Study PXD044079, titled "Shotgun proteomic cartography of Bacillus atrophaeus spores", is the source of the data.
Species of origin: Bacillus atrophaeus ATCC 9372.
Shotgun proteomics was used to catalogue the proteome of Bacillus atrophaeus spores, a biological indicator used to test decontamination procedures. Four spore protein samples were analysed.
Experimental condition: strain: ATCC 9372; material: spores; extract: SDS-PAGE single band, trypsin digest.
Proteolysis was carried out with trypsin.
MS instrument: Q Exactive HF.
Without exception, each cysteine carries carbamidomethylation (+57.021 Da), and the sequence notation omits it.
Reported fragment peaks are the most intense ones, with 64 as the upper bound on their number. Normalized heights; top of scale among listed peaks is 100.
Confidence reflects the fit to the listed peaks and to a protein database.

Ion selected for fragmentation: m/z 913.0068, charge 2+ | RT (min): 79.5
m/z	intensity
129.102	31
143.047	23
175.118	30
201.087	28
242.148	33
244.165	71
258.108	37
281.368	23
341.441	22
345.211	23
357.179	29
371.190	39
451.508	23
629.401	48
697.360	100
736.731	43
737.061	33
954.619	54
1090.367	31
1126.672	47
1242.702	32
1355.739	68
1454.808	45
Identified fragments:
- 244.165: y2 +PK
- 345.211: y3 +T
- 954.619: y9
- 1126.672: y11 +GD
- 1355.739: y13 +ND
- 1454.808: y14 +V
- 242.148: b3 +IGA
- 371.190: b4 +E
- 129.102: y1-H2O
- 201.087: internal AE
- 258.108: internal GAE
Candidate sequences: {"IGAEVNDGDLLVGKVTPK": "very likely, 90%"}
Formula: C80H137N21O27
Mass error: -0.1 ppm
Bond coverage: 7 of 17
Order taken from the database: I1-A3, N6-D7, G8-D9, L10-V15, P17-K18